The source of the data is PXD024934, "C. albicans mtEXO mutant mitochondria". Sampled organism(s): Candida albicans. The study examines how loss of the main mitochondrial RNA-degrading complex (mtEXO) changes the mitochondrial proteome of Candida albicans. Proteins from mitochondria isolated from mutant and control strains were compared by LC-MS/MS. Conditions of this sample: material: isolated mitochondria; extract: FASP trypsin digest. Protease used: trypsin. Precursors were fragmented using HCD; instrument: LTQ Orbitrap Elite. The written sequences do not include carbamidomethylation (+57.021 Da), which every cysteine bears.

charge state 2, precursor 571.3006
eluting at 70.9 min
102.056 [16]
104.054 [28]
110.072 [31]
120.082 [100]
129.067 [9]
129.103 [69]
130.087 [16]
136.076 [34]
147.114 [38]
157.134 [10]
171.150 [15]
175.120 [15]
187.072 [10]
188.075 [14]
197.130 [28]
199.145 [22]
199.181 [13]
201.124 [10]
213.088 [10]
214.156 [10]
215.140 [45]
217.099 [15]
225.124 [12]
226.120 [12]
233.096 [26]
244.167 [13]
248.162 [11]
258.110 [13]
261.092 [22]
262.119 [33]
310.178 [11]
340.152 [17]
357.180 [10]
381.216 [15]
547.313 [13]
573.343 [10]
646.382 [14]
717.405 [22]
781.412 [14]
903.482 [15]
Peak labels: 102.056: imm. E; 120.082: imm. F; 129.103: y1-H2O; 130.087: y1-NH3; 136.076: imm. Y; 147.114: y1; 201.124: y2-NH3; 262.119: b2; 381.216: y3; 781.412: y7
Interpretation: FNVGETIYAK
Probability correct: 90%
Chemical formula: C53H80N12O16; Calculated monoisotopic mass: 1140.5815 Da; Precursor error: +4.5 ppm; Cleavages seen: 4 of 9; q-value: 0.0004; Residues the ladder does not order: F1-N2, G4-I7, Y8-A9